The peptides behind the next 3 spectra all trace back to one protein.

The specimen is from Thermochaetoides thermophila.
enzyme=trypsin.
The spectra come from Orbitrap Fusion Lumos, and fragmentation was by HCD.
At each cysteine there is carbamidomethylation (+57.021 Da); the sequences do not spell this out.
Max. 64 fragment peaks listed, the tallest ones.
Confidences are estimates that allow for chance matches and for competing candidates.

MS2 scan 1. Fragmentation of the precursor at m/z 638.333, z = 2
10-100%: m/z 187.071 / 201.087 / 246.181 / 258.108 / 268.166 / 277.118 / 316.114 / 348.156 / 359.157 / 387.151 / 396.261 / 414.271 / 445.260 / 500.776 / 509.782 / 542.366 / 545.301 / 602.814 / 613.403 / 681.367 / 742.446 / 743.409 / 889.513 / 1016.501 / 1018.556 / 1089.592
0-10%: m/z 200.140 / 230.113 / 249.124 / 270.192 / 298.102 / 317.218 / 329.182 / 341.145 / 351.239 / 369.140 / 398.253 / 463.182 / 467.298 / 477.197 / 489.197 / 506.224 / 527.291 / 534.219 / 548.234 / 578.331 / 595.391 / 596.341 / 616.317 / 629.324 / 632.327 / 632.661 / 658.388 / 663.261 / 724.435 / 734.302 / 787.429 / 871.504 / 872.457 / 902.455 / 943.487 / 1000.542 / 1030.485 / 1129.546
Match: ADAEFEAKPAVK
Match confidence: 99%
Fragment assignments: y(8)+ (889.513); y(4)+ (414.271); y(7)+ (742.446); b(3)+ (258.108); y(6)+ (613.403); b(2)+ (187.071); y(10)++ (545.301); AE internal (201.087); b(4)+ (387.151); y(8)++ (445.260); y(9)+ (1018.556); y(9)++ (509.782); y(5)+ (542.366); y(9)-H2O++ (500.776); EF internal (277.118); y(11)++ (602.814); y(2)+ (246.181); a(4)+ (359.157); DAE internal (316.114); y(10)+ (1089.592); AEF internal (348.156); PAV internal (268.166); y(4)-H2O+ (396.261); b(5)+ (534.219); b(6)+ (663.261); y(7)-H2O+ (724.435); a(5)+ (506.224); a(3)+ (230.113); DAEF internal (463.182); y(9)-H2O+ (1000.542); prec-H2O++ (629.324); b(10)+ (1030.485); AK internal (200.140); b(4)-H2O+ (369.140); b(11)+ (1129.546); AEFE internal (477.197); EF-CO internal (249.124); y(3)+ (317.218); b(7)+ (734.302); y(8)-H2O+ (871.504); DAE-H2O internal (298.102); EAK internal (329.182)
Probable co-eluting peptide: LRQPADSKNDEEQIIR (3+), giving b(2)+ (270.192); b(3)+ (398.253); y(5)+ (658.388); b(6)+ (681.367); y(6)+ (787.429); y(7)+ (902.455); y(8)+ (1016.501)

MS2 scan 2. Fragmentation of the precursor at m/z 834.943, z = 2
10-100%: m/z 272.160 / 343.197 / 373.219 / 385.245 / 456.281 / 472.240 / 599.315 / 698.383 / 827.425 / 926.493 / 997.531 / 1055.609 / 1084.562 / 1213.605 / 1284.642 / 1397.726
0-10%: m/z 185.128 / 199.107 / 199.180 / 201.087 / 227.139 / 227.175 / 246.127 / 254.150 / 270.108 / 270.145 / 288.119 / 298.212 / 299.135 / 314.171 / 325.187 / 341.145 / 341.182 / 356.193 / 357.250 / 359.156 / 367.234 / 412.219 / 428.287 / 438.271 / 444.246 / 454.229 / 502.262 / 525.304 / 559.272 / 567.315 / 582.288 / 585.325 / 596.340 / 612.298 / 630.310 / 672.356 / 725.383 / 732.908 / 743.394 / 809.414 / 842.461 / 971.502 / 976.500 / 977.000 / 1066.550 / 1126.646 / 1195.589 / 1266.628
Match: SAIIAESAVEVPEPTR
Match confidence: 99%
Fragment assignments: y(12)+ (1284.642); y(5)+ (599.315); y(10)+ (1084.562); y(8)+ (926.493); y(7)+ (827.425); y(11)+ (1213.605); y(6)+ (698.383); b(3)+ (272.160); y(9)+ (997.531); y(3)+ (373.219); y(13)+ (1397.726); b(4)+ (385.245); b(5)+ (456.281); y(5)-NH3+ (582.288); b(8)-H2O+ (725.383); b(6)+ (585.325); y(3)-NH3+ (356.193); y(11)-H2O+ (1195.589); b(8)+ (743.394); b(7)+ (672.356); AI internal (185.128); IAE internal (314.171); b(9)+ (842.461); AESA internal (359.156); y(12)-H2O+ (1266.628); b(5)-H2O+ (438.271); a(4)+ (357.250); b(4)-H2O+ (367.234); II-CO internal (199.180); II internal (227.175); b(3)-H2O+ (254.150); AES-H2O internal (270.108); AII internal (298.212); b(6)-H2O+ (567.315); a(5)+ (428.287); y(7)-H2O+ (809.414); PT internal (199.107); b(10)+ (971.502); AE internal (201.087); AES internal (288.119); y(10)-H2O+ (1066.550); y(4)+ (502.262)

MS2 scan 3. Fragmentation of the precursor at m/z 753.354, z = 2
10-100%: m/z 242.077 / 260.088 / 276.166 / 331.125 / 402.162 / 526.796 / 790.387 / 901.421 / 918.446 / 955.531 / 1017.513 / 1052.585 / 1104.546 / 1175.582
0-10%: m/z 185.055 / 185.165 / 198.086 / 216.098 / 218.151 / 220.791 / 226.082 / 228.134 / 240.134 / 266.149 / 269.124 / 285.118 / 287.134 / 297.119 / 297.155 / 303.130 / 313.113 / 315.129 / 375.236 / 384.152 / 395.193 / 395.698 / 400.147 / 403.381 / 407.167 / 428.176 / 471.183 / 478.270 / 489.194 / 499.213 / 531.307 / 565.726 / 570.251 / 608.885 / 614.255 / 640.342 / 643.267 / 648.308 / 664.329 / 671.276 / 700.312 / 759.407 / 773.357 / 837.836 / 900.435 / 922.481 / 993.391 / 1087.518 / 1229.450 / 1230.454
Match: DSGAASVQPCSATVR
Match confidence: 99%
Fragment assignments: y(7)+ (790.387); y(8)+ (918.446); y(10)+ (1104.546); y(9)+ (1017.513); y(11)+ (1175.582); b(3)-H2O+ (242.077); b(4)+ (331.125); b(3)+ (260.088); b(5)+ (402.162); y(8)-NH3+ (901.421); b(6)-H2O+ (471.183); SGA internal (216.098); b(7)-H2O+ (570.251); b(6)+ (489.194); SGAA internal (287.134); a(4)+ (303.130); y(8)-H2O+ (900.435); b(5)-H2O+ (384.152); b(4)-H2O+ (313.113); y(7)++ (395.698); y(10)-NH3+ (1087.518); y(7)-NH3+ (773.357); y(3)+ (375.236); VQ internal (228.134); b(2)-H2O+ (185.055); SGA-H2O internal (198.086)

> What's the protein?
BTB domain-containing protein (CTHT_0050450, G0SD17, Chaetomium thermophilum).

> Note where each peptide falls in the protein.
SAIIAESAVEVPEPTR (617-632), ADAEFEAKPAVK (755-766), DSGAASVQPCSATVR (1131-1145).

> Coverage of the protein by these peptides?
Residues covered: 43; residues in the protein: 1169; coverage: 4%.